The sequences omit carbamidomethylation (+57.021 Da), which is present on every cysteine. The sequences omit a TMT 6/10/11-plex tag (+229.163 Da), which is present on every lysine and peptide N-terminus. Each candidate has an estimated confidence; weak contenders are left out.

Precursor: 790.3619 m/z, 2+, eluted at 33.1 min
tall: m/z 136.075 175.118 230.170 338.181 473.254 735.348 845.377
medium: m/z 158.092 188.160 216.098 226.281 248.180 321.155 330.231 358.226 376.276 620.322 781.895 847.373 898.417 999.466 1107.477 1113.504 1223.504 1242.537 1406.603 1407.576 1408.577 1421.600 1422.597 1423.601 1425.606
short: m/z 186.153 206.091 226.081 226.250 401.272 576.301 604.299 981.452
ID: QDFDYTNEYR
Conf.: 99%
Modified residues: only the fixed ones; Chemical formula: C67[13C]4H99N16[15N]O24; Precursor error: -3.9 ppm; Backbone bonds with an ion: 9 of 9; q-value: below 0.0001; Organism: Homo sapiens
Explained peaks:
| m/z | ion |
|---|---|
| 136.075 | Y immonium |
| 158.092 | y1-NH3 |
| 175.118 | y1 |
| 216.098 | int. TN |
| 230.170 | whole tag |
| 321.155 | y2-NH3 |
| 330.231 | a1 |
| 338.181 | y2 |
| 358.226 | b1 |
| 473.254 | b2 |
| 620.322 | b3 |
| 735.348 | b4 |
| 845.377 | y6 |
| 898.417 | b5 |
| 981.452 | b6-H2O |
| 999.466 | b6 |
| 1107.477 | y8 |
| 1113.504 | b7 |
| 1242.537 | b8 |

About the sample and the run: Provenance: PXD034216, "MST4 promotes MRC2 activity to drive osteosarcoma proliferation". The sample analysed here came from Homo sapiens. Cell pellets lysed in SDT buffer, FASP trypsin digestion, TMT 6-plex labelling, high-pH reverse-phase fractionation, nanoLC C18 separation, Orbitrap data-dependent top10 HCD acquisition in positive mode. Recorded for this sample: strain: SaOS-2; material: osteosarcoma cells; tmt mix: MST4 overexpression and empty vector control, three replicates each. The protease used was trypsin. The fragmentation method was HCD, and the measurements were made on Orbitrap Fusion.